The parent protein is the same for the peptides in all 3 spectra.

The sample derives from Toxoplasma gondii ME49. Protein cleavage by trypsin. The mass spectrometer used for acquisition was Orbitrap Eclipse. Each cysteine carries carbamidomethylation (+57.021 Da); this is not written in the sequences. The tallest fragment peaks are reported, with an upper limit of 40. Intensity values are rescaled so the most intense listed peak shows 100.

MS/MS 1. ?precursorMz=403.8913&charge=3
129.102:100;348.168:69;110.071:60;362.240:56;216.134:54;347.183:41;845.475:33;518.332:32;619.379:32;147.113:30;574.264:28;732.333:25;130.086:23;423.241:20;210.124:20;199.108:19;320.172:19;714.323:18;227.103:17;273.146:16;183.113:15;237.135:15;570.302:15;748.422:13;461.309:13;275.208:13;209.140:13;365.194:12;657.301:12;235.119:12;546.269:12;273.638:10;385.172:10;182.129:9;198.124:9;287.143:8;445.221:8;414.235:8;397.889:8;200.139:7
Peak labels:
147.113  y1
275.208  y2
362.240  y3
461.309  y4
518.332  y5
619.379  y6
748.422  y7
845.475  y8
423.241  y8(2+)
365.194  b3
129.102  y1-H2O
130.086  y1-NH3
414.235  y8-H2O(2+)
210.124  b2-H2O
347.183  b3-H2O
348.168  b3-NH3
445.221  b4-NH3
574.264  b5-NH3
287.143  b5-H2O(2+)
732.333  b7-NH3
200.139  a2
397.889  prec-H2O(3+)
198.124  internal SK-H2O
199.108  internal PE-CO
209.140  internal VH-CO
216.134  internal SK
227.103  internal PE
235.119  internal HP
237.135  internal VH
385.172  internal PETG
110.071  immonium H
Sequence: QVHPETGVSKK
Probability correct: 99%

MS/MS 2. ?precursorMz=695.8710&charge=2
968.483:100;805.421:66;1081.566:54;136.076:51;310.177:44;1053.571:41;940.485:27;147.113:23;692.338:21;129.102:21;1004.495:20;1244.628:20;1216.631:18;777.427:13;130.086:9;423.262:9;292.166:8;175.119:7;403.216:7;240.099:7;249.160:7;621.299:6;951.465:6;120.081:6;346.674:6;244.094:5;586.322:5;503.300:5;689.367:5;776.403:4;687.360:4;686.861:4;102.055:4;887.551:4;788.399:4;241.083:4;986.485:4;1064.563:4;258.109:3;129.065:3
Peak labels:
147.113  y1
310.177  y2
423.262  y3
586.322  y4
621.299  b5
692.338  b6
346.674  b6(2+)
805.421  b7
403.216  b7(2+)
968.483  b8
1081.566  b9
1244.628  b10
129.102  y1-H2O
130.086  y1-NH3
292.166  y2-H2O
1216.631  y10-H2O
788.399  b7-NH3
951.465  b8-NH3
777.427  a7
940.485  a8
1053.571  a9
686.861  prec-H2O(2+)
687.360  prec-NH3(2+)
102.055  immonium E
120.081  immonium F
136.076  immonium Y
Sequence: RTESFALYIYK
Probability correct: 99%

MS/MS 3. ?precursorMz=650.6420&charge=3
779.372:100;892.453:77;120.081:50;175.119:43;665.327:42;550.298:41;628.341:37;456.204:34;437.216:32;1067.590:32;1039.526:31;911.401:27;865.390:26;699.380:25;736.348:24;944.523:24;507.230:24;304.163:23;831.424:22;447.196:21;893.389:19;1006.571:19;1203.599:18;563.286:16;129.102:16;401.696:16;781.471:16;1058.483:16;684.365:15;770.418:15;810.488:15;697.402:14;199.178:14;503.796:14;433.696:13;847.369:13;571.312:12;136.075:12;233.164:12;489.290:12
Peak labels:
175.119  y1
437.216  y3
550.298  y4
665.327  y5
779.372  y6
892.453  y7
1039.526  y8
563.286  b5
911.401  b8
456.204  b8(2+)
1058.483  b9
893.389  b8-H2O
447.196  b8-H2O(2+)
120.081  immonium F
Sequence: KSM[Oxidation]SIM[Oxidation]NSFINDIFDR
Probability correct: 99%

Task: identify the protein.
Histone H2B (TGME49_209910, A0A125YMF5).

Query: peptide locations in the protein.
RTESFALYIYK (30-40), QVHPETGVSKK (44-54), KSMSIMNSFINDIFDR (54-69).

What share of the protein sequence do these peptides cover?
Coverage by residue: 37 of 123 (30%).